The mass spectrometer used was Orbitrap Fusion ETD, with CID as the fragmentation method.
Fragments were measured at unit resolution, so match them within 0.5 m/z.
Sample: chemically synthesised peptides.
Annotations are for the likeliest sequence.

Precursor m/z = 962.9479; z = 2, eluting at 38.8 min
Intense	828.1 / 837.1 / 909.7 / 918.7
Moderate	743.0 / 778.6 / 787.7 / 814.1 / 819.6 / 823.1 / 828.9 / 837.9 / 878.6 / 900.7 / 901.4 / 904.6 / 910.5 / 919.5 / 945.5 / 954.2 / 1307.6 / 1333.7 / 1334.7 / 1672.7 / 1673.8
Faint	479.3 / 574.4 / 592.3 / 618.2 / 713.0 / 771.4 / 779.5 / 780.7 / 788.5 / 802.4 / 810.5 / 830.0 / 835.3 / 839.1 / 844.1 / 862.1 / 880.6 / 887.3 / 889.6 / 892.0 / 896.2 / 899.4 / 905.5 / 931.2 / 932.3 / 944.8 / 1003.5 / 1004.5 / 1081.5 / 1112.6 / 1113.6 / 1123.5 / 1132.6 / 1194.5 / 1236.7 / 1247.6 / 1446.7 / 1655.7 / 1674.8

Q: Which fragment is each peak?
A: 479.3 -> b4, 574.4 -> b5-H2O, 592.3 -> b5, 618.2 -> y5, 787.7 -> b14++, 802.4 -> y7, 828.1 -> b15-H2O++, 837.1 -> b15++, 889.6 -> y8, 904.6 -> b8-H2O, 909.7 -> b16-H2O++, 918.7 -> b16++, 954.2 -> p-H2O++, 1003.5 -> y9, 1123.5 -> b10, 1132.6 -> y10, 1194.5 -> b11, 1307.6 -> b12, 1333.7 -> y12, 1334.7 -> y12 isotope, 1446.7 -> y13, 1655.7 -> b15-NH3, 1672.7 -> b15, 1673.8 -> b15 isotope

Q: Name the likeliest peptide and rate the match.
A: TFTELSNENSALHEVYA
ID confidence: secure
Other candidates: none close

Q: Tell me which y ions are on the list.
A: y5, y7, y8, y9, y10, y12 and y13.